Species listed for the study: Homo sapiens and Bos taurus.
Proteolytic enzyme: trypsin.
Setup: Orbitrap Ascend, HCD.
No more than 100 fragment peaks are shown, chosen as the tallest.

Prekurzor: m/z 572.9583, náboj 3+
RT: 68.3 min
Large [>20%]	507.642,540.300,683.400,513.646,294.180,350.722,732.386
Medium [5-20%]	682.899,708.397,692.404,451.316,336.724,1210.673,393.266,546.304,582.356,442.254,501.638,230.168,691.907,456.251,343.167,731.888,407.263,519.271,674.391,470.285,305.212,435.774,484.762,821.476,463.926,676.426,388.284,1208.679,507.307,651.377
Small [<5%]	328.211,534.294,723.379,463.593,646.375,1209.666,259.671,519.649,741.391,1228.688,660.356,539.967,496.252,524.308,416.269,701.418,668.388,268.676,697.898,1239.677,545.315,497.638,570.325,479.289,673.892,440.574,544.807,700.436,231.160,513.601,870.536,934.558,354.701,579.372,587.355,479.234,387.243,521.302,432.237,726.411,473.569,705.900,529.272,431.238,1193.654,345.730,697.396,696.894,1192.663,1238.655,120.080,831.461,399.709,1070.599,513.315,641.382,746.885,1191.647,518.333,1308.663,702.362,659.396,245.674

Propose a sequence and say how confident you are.
[+304.2071]-RGS[+79.9663]LLGS[+79.9663]MK[+304.2071]
Chance of being right: 99%

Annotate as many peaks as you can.
y1 = 451.316 | y2 = 582.356 | b1^2 = 231.160 | b2 = 518.333 | b2^2 = 259.671 | b3^2 = 343.167 | b4^2 = 399.709 | b5^2 = 456.251 | b6^2 = 484.762 | y3-H3PO4 = 651.377 | y4-H3PO4 = 708.397 | y4-H3PO4^2 = 354.701 | y5-H3PO4 = 821.476 | y6-H3PO4 = 934.558 | b3-H3PO4 = 587.355 | b3-H3PO4^2 = 294.180 | b4-H3PO4 = 700.436 | b4-H3PO4^2 = 350.722 | b5-H3PO4^2 = 407.263 | b6-H3PO4 = 870.536 | b6-H3PO4^2 = 435.774 | b7-H3PO4^2 = 519.271 | prec-H3PO4^3 = 540.300 | intact tag = 305.212